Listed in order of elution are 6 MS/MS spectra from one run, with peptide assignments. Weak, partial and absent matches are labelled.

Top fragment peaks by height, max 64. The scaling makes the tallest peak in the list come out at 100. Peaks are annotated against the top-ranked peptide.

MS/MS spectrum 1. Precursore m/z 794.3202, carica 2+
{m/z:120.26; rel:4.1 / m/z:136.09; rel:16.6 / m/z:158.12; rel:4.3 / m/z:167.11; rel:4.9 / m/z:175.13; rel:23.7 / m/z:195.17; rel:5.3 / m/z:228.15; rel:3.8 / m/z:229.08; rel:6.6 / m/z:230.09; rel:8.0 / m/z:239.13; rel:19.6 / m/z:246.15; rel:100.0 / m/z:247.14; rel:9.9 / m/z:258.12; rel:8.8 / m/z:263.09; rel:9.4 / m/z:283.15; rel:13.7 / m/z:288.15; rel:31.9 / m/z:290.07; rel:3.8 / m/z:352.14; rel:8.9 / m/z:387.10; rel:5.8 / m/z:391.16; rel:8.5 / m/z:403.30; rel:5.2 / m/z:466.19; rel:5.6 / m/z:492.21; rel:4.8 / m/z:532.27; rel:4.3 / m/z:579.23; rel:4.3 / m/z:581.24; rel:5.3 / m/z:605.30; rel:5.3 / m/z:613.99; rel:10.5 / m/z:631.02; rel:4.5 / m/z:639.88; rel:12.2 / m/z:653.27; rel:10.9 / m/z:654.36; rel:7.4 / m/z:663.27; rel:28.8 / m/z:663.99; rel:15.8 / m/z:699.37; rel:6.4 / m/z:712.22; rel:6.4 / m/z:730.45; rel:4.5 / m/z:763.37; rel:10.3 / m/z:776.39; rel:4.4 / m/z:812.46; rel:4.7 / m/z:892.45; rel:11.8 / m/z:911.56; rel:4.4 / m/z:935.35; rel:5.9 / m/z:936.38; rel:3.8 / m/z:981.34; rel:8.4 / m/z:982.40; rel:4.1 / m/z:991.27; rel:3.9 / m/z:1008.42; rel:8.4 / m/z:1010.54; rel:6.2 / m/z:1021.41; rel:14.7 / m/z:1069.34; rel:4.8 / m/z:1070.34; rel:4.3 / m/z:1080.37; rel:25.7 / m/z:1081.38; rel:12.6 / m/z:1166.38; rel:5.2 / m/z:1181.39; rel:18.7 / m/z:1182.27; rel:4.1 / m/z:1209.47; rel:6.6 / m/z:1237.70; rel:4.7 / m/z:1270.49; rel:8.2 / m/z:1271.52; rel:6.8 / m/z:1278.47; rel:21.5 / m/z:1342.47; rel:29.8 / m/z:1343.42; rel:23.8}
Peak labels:
| m/z | ion |
|---|---|
| 175.13 | y1 |
| 246.15 | y2 |
| 492.21 | y4 |
| 935.35 | y8 |
| 613.99 | y11(2+) |
| 663.27 | y12(2+) |
| 263.09 | b2 |
| 653.27 | b6 |
| 1342.47 | b12 |
| 158.12 | y1-17 |
| 228.15 | y2-18 |
| 229.08 | y2-17 |
| 936.38 | y8+i |
| 1343.42 | b12+i |
Top hit: FDVPGDENAEMDAR, carrying a sodium ion in place of a proton (+21.982 Da) at an undetermined site [0.90]

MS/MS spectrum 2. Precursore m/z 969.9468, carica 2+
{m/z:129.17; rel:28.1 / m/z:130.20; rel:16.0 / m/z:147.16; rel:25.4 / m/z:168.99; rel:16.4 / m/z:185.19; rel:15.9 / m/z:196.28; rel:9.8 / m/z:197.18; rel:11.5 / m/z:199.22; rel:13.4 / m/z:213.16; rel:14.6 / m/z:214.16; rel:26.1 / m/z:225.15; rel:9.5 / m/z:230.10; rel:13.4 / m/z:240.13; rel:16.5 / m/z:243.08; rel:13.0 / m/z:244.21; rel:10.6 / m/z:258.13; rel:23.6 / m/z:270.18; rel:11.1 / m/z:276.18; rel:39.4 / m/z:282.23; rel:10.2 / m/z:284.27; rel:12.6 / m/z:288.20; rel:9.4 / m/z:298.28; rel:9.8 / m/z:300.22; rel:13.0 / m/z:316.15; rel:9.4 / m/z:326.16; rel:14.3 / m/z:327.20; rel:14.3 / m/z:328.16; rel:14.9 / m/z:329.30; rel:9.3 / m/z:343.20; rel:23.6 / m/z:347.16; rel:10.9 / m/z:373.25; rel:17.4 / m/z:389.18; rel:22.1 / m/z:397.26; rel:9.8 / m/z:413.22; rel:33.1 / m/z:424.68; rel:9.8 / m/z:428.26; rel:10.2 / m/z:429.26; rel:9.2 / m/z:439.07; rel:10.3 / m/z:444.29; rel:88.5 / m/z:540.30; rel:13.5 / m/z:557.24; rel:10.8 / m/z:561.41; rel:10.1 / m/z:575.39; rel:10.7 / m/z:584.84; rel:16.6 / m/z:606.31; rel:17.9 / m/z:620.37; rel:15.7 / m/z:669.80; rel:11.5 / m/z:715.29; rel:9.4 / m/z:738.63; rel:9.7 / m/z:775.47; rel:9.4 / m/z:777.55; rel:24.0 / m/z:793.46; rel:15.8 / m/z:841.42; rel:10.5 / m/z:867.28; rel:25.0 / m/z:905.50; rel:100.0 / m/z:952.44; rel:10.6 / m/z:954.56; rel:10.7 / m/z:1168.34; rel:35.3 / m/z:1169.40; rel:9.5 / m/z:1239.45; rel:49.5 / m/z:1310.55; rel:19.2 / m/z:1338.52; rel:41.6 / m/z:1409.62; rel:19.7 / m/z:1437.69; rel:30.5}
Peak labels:
| m/z | ion |
|---|---|
| 147.16 | y1 |
| 276.18 | y2 |
| 389.18 | y3 |
| 214.16 | b2 |
| 343.20 | b3 |
| 867.28 | b9 |
| 1168.34 | b12 |
| 1239.45 | b13 |
| 1338.52 | b14 |
| 1437.69 | b15 |
| 129.17 | y1-18 |
| 258.13 | y2-18 |
| 197.18 | b2-17 |
| 326.16 | b3-17 |
| 397.26 | b4-17 |
| 540.30 | b6-18 |
| 1310.55 | a14 |
| 1409.62 | a15 |
| 1169.40 | b12+i |
Top hit: VNEASGDGDGEDAVVILEK with a sodium ion in place of a proton (+21.982 Da); the site is not settled [0.90]

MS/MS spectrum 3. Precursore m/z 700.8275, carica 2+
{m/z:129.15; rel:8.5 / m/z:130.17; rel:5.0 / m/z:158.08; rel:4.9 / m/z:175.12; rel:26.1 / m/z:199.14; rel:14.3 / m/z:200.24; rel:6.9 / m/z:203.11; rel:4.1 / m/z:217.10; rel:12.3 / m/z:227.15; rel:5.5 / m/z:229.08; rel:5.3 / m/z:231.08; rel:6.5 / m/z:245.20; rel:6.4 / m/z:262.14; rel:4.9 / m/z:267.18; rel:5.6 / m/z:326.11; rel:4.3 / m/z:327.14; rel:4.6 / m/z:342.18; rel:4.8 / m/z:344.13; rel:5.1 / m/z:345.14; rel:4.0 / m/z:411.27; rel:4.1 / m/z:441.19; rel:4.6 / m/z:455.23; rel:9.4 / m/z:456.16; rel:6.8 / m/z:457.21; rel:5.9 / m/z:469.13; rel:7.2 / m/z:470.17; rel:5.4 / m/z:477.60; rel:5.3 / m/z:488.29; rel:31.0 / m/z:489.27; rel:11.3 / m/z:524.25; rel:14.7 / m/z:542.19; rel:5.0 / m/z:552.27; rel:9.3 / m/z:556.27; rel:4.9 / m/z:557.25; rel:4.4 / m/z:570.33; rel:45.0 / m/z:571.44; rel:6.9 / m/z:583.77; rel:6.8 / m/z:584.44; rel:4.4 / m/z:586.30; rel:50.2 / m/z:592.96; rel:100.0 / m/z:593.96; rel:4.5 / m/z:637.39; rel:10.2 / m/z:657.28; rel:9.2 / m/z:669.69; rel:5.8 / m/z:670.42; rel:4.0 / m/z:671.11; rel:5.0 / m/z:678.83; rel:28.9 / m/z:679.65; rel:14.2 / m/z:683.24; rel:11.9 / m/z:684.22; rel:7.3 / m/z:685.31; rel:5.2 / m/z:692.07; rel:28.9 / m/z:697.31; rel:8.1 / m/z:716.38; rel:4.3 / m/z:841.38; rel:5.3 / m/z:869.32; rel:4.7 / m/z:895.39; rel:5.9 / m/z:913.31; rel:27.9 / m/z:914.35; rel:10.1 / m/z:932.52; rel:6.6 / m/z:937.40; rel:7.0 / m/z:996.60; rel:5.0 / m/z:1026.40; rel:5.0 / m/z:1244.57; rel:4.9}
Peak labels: nothing assigned
Top hit: unknown

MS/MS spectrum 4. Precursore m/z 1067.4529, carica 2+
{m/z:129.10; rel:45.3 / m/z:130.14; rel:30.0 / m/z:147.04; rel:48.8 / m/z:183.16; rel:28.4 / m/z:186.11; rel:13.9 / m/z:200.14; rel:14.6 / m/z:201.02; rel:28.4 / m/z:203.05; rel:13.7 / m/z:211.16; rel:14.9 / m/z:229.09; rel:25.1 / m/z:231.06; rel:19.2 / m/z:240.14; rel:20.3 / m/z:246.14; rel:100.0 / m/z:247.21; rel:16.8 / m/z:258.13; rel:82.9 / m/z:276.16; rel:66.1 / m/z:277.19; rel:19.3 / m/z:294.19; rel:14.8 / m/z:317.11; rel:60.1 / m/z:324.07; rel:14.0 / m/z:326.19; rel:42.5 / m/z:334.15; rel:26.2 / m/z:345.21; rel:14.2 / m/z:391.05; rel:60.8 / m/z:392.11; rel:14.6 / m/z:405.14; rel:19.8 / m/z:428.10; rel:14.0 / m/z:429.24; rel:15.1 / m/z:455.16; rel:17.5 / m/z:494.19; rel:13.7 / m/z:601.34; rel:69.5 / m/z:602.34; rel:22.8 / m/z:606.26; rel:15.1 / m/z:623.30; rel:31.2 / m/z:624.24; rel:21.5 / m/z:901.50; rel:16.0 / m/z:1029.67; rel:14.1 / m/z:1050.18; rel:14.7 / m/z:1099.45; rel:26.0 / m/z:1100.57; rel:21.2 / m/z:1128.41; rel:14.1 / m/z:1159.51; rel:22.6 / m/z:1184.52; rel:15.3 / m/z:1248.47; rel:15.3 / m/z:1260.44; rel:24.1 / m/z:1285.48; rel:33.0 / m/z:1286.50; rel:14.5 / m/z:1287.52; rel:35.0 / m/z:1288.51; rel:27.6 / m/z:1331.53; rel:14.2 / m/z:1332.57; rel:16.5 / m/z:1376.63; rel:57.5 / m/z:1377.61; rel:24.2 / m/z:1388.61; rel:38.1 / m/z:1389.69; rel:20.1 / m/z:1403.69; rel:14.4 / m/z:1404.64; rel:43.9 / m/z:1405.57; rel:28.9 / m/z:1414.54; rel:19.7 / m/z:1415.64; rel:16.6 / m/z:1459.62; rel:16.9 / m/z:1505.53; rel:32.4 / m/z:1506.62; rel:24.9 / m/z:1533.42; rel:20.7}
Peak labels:
| m/z | ion |
|---|---|
| 147.04 | y1 |
| 276.16 | y2 |
| 391.05 | y3 |
| 601.34 | y5 |
| 1099.45 | y9 |
| 1287.52 | y11 |
| 1388.61 | y12 |
| 1459.62 | y13 |
| 246.14 | b2 |
| 317.11 | b3 |
| 1404.64 | b13 |
| 129.10 | y1-18 |
| 258.13 | y2-18 |
| 229.09 | b2-17 |
| 428.10 | b4-17 |
| 392.11 | y3+i |
| 602.34 | y5+i |
| 1100.57 | y9+i |
| 1288.51 | y11+i |
| 1389.69 | y12+i |
| 1405.57 | b13+i |
Top hit: MNAQETATGMAFEEPIDEK with a sodium ion in place of a proton (+21.982 Da); the site is not settled [0.90]

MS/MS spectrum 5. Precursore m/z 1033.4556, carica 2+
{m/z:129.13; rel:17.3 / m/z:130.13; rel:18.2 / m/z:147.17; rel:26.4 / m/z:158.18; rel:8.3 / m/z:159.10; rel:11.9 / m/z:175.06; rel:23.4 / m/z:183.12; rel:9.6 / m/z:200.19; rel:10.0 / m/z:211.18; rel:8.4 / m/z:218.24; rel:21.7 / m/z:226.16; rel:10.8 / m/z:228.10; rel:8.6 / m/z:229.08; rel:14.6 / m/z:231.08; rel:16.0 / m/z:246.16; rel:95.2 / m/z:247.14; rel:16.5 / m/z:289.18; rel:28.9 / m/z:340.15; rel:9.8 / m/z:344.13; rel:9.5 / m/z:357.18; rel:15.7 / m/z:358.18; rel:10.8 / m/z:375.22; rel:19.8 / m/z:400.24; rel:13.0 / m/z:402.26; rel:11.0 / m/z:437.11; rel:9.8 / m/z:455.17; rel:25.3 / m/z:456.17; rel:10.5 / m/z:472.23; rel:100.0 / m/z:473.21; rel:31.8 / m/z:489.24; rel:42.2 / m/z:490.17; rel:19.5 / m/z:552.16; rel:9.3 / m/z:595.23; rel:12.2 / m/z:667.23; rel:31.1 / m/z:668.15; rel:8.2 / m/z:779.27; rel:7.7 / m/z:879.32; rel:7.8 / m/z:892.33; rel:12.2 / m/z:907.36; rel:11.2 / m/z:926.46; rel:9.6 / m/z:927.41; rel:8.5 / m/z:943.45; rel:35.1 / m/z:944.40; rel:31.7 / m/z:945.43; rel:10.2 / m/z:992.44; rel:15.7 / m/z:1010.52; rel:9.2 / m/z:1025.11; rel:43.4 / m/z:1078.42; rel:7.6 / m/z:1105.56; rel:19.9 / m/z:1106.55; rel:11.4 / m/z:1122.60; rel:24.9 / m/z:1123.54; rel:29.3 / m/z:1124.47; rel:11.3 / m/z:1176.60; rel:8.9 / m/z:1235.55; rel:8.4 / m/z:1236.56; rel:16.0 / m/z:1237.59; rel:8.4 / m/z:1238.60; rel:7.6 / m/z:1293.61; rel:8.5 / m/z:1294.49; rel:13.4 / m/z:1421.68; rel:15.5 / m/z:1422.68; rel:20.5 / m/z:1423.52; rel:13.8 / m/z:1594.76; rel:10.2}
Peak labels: nothing assigned
Top hit: not identified

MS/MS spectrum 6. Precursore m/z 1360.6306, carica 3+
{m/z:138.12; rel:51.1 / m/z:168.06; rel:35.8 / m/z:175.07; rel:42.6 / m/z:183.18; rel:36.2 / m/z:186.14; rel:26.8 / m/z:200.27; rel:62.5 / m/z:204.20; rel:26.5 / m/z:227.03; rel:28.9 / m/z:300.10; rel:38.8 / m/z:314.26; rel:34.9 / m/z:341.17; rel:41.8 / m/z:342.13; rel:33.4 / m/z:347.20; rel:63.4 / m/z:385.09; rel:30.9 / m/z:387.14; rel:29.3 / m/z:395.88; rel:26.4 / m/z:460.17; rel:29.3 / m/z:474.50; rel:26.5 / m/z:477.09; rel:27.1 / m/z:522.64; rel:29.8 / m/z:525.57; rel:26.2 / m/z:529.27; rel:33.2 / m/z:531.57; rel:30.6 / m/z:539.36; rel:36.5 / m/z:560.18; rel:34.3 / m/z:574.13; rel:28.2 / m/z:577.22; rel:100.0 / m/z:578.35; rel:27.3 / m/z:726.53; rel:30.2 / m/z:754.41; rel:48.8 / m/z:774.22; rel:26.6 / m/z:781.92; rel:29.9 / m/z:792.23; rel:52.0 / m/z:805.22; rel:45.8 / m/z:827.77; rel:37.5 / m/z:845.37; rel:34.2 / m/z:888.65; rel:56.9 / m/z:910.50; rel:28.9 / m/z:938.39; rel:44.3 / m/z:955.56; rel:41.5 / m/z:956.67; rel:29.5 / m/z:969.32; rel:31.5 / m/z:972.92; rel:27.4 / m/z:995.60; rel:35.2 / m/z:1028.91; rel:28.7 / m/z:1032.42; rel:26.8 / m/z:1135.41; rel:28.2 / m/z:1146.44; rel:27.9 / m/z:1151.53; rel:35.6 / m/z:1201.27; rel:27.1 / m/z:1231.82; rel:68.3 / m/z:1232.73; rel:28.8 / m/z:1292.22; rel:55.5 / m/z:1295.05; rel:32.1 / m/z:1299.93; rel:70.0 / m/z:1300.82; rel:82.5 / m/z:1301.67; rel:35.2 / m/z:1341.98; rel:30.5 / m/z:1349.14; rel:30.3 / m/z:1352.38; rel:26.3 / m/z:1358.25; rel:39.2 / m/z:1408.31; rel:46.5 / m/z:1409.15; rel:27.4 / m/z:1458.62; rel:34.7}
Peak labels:
| m/z | ion |
|---|---|
| 175.07 | y1 |
| 577.22 | y5 |
| 805.22 | y7 |
| 1231.82 | y22(2+) |
| 1299.93 | y23(2+) |
| 1408.31 | y25(2+) |
| 1201.27 | y32(3+) |
| 347.20 | b3 |
| 460.17 | b4-18 |
| 578.35 | y5+i |
Top hit: AQFMSLWDGLDTDHSC[Carbamidomethyl]QVIVMGATNRPQDLDSAIMR as its M+1 isotope [0.75] / AQFMSLWDGLDTDHSC[Carbamidomethyl]QVIVMGATNRPQ[Deamidated]DLDSAIMR [0.05] / AQFMSLWDGLDTDHSC[Carbamidomethyl]QVIVMGATN[Deamidated]RPQDLDSAIMR [0.05]

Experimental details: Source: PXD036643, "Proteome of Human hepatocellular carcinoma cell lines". This sample is of Homo sapiens origin. Cells lysed in T-PER with sonication, FASP trypsin digestion, high-pH reversed-phase tip fractionation into six fractions; nanoLC C18 80-min gradient on Orbitrap Fusion Lumos, DDA with HCD and ion-trap MS2. Sample details: run type: fraction series; strain: HCCLM3; material: cultured cells; health: hepatocellular carcinoma; medium: DMEM with 10% fetal bovine serum; extract: whole-cell lysate tryptic peptides, high-pH reversed-phase fractionated; fraction: 1. The protease here was trypsin. The method of fragmentation was HCD. Expect fragment mass errors of up to 0.5 m/z.